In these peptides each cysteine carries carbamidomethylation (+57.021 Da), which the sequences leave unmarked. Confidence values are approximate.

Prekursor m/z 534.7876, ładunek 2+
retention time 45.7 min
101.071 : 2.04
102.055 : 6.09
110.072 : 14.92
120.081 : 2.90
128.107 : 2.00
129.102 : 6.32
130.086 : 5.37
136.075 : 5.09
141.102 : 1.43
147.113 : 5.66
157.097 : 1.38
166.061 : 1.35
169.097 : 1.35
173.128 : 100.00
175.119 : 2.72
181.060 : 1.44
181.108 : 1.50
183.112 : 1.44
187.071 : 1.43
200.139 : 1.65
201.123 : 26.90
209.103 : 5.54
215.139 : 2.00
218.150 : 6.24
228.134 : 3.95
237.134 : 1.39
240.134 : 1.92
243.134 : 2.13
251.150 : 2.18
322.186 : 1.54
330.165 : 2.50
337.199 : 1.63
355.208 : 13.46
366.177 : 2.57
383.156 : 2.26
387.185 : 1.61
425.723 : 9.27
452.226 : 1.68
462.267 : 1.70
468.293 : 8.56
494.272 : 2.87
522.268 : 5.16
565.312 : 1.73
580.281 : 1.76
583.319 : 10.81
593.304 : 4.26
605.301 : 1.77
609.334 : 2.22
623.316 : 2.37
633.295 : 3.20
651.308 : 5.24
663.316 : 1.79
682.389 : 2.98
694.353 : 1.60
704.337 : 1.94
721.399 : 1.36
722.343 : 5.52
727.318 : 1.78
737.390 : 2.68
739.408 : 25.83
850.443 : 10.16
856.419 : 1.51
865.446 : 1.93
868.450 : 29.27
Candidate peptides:
#1 SLEGVDLHAK (confidence 0.99)
Chemical formula: C46H77N13O16
Calculated monoisotopic mass: 1067.5611 Da
Intensity explained: 80%
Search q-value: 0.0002
Measured neutral mass: 1067.561 Da
Order not fixed by the main ion series: S1-L2
Marked peaks: 147.113 y(1)+ +K, 218.150 y(2)+ +A, 355.208 y(3)+ +H, 468.293 y(4)+ +L, 583.319 y(5)+ +D, 682.389 y(6)+ +V, 739.408 y(7)+ +G, 868.450 y(8)+ +E, 201.123 b(2)+ +SL, 330.165 b(3)+ +E, 387.185 b(4)+ +G, 129.102 y(1)-H2O+, 130.086 y(1)-NH3+, 200.139 y(2)-H2O+, 337.199 y(3)-H2O+, 565.312 y(5)-H2O+, 721.399 y(7)-H2O+, 850.443 y(8)-H2O+, 425.723 y(8)-H2O++, 183.112 b(2)-H2O+, 173.128 a(2)+, 157.097 int(GV), 181.108 int(HA-CO), 187.071 int(EG), 209.103 int(HA), 215.139 int(LE-CO), 243.134 int(LE), 251.150 int(LH), 322.186 int(LHA), 366.177 int(DLH), 102.055 imm E, 110.072 imm H

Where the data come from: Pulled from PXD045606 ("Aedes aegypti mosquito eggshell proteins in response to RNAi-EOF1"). Taxonomy: Aedes aegypti aegypti. Aedes aegypti females were injected with dsRNA against eggshell organizing factor 1 (EOF1) or a firefly luciferase control, then blood fed. Eggshells from mature follicles were isolated and their proteins compared by proteomics to find proteins changed by EOF1 knockdown. Sample details: material: eggshell from mature ovarian follicles; extract: 6 M guanidine hydrochloride extraction, gel band; time: 4 days after blood meal. Proteins were cut into peptides with trypsin. For these measurements the instrument was Q Exactive Plus.